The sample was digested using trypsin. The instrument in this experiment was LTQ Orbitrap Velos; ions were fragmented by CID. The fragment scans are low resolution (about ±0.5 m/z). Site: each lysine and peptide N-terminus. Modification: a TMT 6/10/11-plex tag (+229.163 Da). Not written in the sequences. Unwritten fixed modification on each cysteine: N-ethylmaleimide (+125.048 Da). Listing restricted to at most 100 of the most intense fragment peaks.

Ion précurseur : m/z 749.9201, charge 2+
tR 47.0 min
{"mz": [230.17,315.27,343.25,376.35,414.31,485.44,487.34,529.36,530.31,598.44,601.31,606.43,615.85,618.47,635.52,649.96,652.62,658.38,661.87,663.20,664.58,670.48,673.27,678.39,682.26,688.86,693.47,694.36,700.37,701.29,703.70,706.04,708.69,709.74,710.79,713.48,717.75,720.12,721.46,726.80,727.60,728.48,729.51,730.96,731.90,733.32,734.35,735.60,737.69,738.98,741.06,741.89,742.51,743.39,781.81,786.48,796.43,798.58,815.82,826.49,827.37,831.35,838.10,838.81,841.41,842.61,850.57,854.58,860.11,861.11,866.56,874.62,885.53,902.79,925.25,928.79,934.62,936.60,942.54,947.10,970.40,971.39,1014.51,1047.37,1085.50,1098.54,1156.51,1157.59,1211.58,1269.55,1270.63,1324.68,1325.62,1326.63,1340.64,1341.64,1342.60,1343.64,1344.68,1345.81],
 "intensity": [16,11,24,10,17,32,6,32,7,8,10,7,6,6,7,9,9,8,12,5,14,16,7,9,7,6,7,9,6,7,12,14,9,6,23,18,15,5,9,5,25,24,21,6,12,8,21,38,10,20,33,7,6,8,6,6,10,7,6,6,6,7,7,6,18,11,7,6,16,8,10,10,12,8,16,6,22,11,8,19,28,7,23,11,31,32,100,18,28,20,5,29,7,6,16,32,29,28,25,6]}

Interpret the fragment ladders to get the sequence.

The precursor, m/z 749.9201 with charge state 2+, has neutral mass 1497.826 Da.

The y ions, taken from the C-terminus, build up from water plus a proton (19.018):
y(n) 529.36: +510.34 = a gap (residues unknown)
y(n) 658.38: +129.02 = E
y(n) 786.48: +128.10 = Q
y(n) 1014.51: +228.03 = C(+125.05)
y(n) 1085.50: +70.99 = A
y(n) 1156.51: +71.01 = A
How far from the last y ion to MH+? 342.32 = L/I with the terminal +229.16

From a start of one proton (1.007), the b ions read from the N-terminal end:
b1 343.25: +342.24 = L/I with the terminal +229.16
b2 414.31: +71.06 = A
b3 485.44: +71.13 = A
b4 713.48: +228.04 = C(+125.05)
b5 841.41: +127.93 = Q
b6 970.40: +128.99 = E
b7 1098.54: +128.14 = Q
b8 1211.58: +113.04 = L/I
b9 1324.68: +113.10 = L/I
Between the last b ion and the whole peptide (MH+ - H2O): 156.14 = R

Calculated mass 1497.818 Da; matched peptide IAACQEQILR. The ladders do not distinguish L from I.

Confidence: confident
Fragment assignments: 315.27 (a1), 343.25 (b1), 414.31 (b2), 485.44 (b3), 529.36 (y4), 530.31 (y4 13C), 658.38 (y5), 713.48 (b4), 741.06 (prec-H2O^2+), 786.48 (y6), 841.41 (b5), 942.54 (a6), 970.40 (b6), 971.39 (b6 13C), 1014.51 (y7), 1085.50 (y8), 1098.54 (b7), 1156.51 (y9), 1157.59 (y9 13C), 1211.58 (b8), 1324.68 (b9), 1325.62 (b9 13C)